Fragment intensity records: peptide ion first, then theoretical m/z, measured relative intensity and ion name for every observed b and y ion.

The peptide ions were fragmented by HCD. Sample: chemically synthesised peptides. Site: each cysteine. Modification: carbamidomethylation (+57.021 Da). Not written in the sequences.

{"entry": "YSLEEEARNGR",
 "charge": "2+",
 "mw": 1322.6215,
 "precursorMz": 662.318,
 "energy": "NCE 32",
 "peaks": [[416.207, 100.0, "y7++"], [346.183, 80.0, "y3"], [580.786, 72.0, "y10++"], [251.103, 67.0, "b2"], [287.164, 58.0, "y5++"], [537.270, 58.0, "y9++"], [351.686, 56.0, "y6++"], [175.119, 39.0, "y1"], [573.322, 38.0, "y5"], [232.140, 22.0, "y2"], [1149.517, 21.0, "b10"], [480.728, 19.0, "y8++"], [493.229, 18.0, "b4"], [960.449, 18.0, "y8"], [702.364, 16.0, "y6"], [831.407, 15.0, "y7"], [978.453, 15.0, "b8"], [622.272, 10.0, "b5"], [364.187, 8.0, "b3"], [1092.496, 7.0, "b9"], [502.284, 6.0, "y4"], [751.314, 6.0, "b6"], [1073.533, 6.0, "y9"], [1160.565, 6.0, "y10"]]}

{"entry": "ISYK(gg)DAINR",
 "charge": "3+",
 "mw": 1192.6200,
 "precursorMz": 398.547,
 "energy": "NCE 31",
 "peaks": [[588.310, 100.0, "y5"], [473.283, 52.0, "y4"], [402.246, 40.0, "y3"], [289.162, 37.0, "y2"], [830.448, 31.0, "y6"], [175.119, 16.0, "y1"], [201.123, 11.0, "b2"], [415.728, 10.0, "y6++"], [497.259, 7.0, "y7++"], [540.775, 2.0, "y8++"], [792.389, 1.0, "b6"]]}

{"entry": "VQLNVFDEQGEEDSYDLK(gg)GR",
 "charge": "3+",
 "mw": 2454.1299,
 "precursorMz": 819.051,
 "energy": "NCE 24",
 "peaks": [[1114.509, 100.0, "y18++"], [228.134, 86.0, "b2"], [951.411, 84.0, "y15++"], [1057.967, 47.0, "y17++"], [1000.945, 30.0, "y16++"], [702.389, 28.0, "y5"], [232.140, 25.0, "y2"], [877.877, 25.0, "y14++"], [1067.512, 24.0, "y8"], [554.330, 23.0, "b5"], [1382.618, 22.0, "y11"], [952.485, 21.0, "y7"], [474.278, 20.0, "y3"], [865.453, 20.0, "y6"], [1196.554, 19.0, "y9"], [341.218, 18.0, "b3"], [455.261, 15.0, "b4"], [587.362, 14.0, "y4"], [820.363, 10.0, "y13++"], [691.813, 8.0, "y11++"], [1325.597, 6.0, "y10"], [755.842, 5.0, "y12++"], [816.425, 4.0, "b7"], [1178.538, 4.0, "y19++"], [1259.590, 4.0, "b11"], [1510.677, 4.0, "y12"], [175.119, 3.0, "y1"], [433.230, 3.0, "y6++"], [476.746, 3.0, "y7++"], [534.259, 3.0, "y8++"], [598.781, 3.0, "y9++"], [1073.526, 3.0, "b9"], [1130.548, 3.0, "b10"], [1754.746, 3.0, "y14"], [945.468, 2.0, "b8"], [1639.719, 2.0, "y13"]]}

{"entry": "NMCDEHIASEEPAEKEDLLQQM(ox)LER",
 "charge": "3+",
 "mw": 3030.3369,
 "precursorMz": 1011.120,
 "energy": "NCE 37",
 "peaks": [[787.250, 100.0, "b6"], [900.334, 60.0, "b7"], [175.119, 51.0, "y1"], [820.398, 37.0, "y6"], [1316.488, 36.0, "b11"], [971.371, 35.0, "b8"], [246.091, 28.0, "b2"], [933.482, 25.0, "y7"], [1290.636, 23.0, "y10"], [692.340, 22.0, "y5"], [1161.593, 22.0, "y9"], [406.121, 20.0, "b3"], [417.246, 19.0, "y3"], [650.191, 19.0, "b5"], [1046.566, 18.0, "y8"], [304.162, 15.0, "y2"], [1187.446, 15.0, "b10"], [521.148, 14.0, "b4"], [564.281, 13.0, "y4"], [858.435, 13.0, "y14++"], [709.869, 11.0, "y11++"], [1418.731, 10.0, "y11"], [1058.403, 9.0, "b9"], [993.396, 8.0, "b17++"], [1613.621, 7.0, "b14"], [1066.512, 6.0, "y18++"], [1715.863, 5.0, "y14"], [594.226, 4.0, "b10++"], [1547.773, 4.0, "y12"], [1618.811, 4.0, "y13"], [774.390, 3.0, "y12++"]]}

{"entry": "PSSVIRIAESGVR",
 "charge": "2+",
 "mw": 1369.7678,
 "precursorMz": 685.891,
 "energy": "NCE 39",
 "peaks": [[175.119, 100.0, "y1"], [418.241, 60.0, "y4"], [731.405, 40.0, "y7"], [185.092, 34.0, "b2"], [618.321, 30.0, "y6"], [272.124, 27.0, "b3"], [371.193, 25.0, "b4"], [1097.595, 25.0, "b11"], [953.541, 22.0, "b9"], [274.187, 14.0, "y2"], [640.378, 14.0, "b6"], [547.283, 9.0, "y5"], [637.365, 9.0, "y12++"], [1196.663, 9.0, "b12"], [593.849, 7.0, "y11++"], [331.209, 6.0, "y3"], [500.799, 6.0, "y9++"], [824.499, 6.0, "b8"], [550.333, 5.0, "y10++"], [444.257, 4.0, "y8++"], [484.277, 4.0, "b5"], [477.274, 3.0, "b9++"], [549.301, 3.0, "b11++"], [320.692, 2.0, "b6++"], [753.462, 2.0, "b7"], [887.506, 2.0, "y8"], [1040.573, 2.0, "b10"]]}

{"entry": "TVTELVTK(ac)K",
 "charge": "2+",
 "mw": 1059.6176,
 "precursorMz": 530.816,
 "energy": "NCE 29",
 "peaks": [[860.509, 100.0, "y7"], [201.123, 41.0, "b2"], [630.419, 31.0, "y5"], [517.334, 23.0, "y4"], [418.266, 22.0, "y3"], [759.461, 16.0, "y6"], [317.218, 8.0, "y2"], [430.758, 7.0, "y7++"], [302.171, 6.0, "b3"], [147.113, 3.0, "y1"], [544.298, 2.0, "b5"], [959.577, 1.0, "y8"]]}

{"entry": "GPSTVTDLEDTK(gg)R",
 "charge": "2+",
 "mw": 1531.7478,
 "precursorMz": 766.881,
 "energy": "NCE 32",
 "peaks": [[1091.533, 100.0, "y8"], [990.485, 31.0, "y7"], [875.458, 28.0, "y6"], [1190.601, 27.0, "y9"], [762.374, 20.0, "y5"], [518.305, 17.0, "y3"], [633.331, 13.0, "y4"], [1378.681, 13.0, "y11"], [1291.649, 11.0, "y10"], [155.081, 10.0, "b2"], [242.114, 7.0, "b3"], [175.119, 6.0, "y1"], [343.161, 6.0, "b4"], [417.257, 3.0, "y2"], [442.230, 2.0, "b5"], [738.370, 2.0, "y12++"], [543.277, 1.0, "b6"], [546.270, 1.0, "y8++"], [658.304, 1.0, "b7"]]}

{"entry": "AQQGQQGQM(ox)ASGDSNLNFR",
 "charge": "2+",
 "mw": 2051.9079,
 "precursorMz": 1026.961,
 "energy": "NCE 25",
 "peaks": [[1009.470, 100.0, "y9"], [927.413, 88.0, "y17++"], [1412.622, 72.0, "y13"], [922.438, 52.0, "y8"], [1080.507, 52.0, "y10"], [436.230, 44.0, "y3"], [750.389, 40.0, "y6"], [1227.542, 40.0, "y11"], [641.300, 36.0, "b6"], [863.384, 32.0, "y16++"], [322.187, 28.0, "y2"], [1540.681, 28.0, "y14"], [513.242, 24.0, "b5"], [175.119, 20.0, "y1"], [200.103, 20.0, "b2"], [328.162, 20.0, "b3"], [549.314, 20.0, "y4"], [973.416, 20.0, "b9"], [826.380, 16.0, "b8"], [1044.453, 16.0, "b10"], [1725.761, 16.0, "y16"], [663.357, 12.0, "y5"], [865.416, 12.0, "y7"], [1131.485, 12.0, "b11"], [1303.533, 12.0, "b13"], [1355.601, 12.0, "y12"], [385.183, 8.0, "b4"], [698.322, 8.0, "b7"], [770.844, 8.0, "y14++"], [834.873, 8.0, "y15++"], [991.443, 8.0, "y18++"], [1617.692, 8.0, "b16"], [1504.608, 4.0, "b15"]]}